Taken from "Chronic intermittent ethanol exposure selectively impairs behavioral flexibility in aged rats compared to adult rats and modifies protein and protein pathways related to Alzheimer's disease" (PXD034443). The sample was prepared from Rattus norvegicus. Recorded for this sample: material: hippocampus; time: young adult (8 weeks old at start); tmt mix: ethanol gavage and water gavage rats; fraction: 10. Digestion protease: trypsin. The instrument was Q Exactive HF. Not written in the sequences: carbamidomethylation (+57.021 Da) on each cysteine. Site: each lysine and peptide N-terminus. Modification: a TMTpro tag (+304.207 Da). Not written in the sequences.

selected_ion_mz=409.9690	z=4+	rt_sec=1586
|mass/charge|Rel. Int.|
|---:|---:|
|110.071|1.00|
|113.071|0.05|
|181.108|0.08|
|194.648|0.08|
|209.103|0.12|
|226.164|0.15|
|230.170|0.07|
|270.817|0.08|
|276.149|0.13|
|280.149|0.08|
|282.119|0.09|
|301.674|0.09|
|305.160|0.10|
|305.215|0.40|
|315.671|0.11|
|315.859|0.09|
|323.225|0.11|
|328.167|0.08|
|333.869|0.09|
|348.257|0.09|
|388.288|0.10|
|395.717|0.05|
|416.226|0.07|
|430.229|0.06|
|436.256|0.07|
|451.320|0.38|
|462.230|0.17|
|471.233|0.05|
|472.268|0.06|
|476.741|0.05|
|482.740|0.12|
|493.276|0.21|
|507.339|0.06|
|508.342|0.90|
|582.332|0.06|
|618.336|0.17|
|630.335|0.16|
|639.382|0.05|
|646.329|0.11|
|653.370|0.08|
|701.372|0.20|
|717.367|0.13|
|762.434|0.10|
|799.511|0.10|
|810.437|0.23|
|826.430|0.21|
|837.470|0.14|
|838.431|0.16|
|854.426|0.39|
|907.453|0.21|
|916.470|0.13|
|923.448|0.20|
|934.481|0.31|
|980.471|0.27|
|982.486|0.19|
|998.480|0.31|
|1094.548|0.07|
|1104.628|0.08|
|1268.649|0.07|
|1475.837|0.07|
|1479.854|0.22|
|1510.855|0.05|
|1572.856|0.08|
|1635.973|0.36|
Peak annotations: y1 +K 451.320, y1 2+ 226.164, y2 +G 508.342, b1 +M 436.256, b2 +G 493.276, b3 +H 630.335, b3 2+ 315.671, b4 +A 701.372, b5 +H 838.431, b5 3+ 280.149, b7 +SG 982.486, b7 3+ 328.167, b6-H2O 907.453, b7-H2O 2+ 482.740, a5 810.437, internal HSG 282.119, Imm-H 110.071, intact tag 305.215
Ranked matches:
* MGHAHSGM(+15.99)GK	likely, 70%
* MGHAH(+15.99)SGMGK	unlikely, 25%
The doubt is over which residue is modified.
Measured neutral mass: 1635.847 Da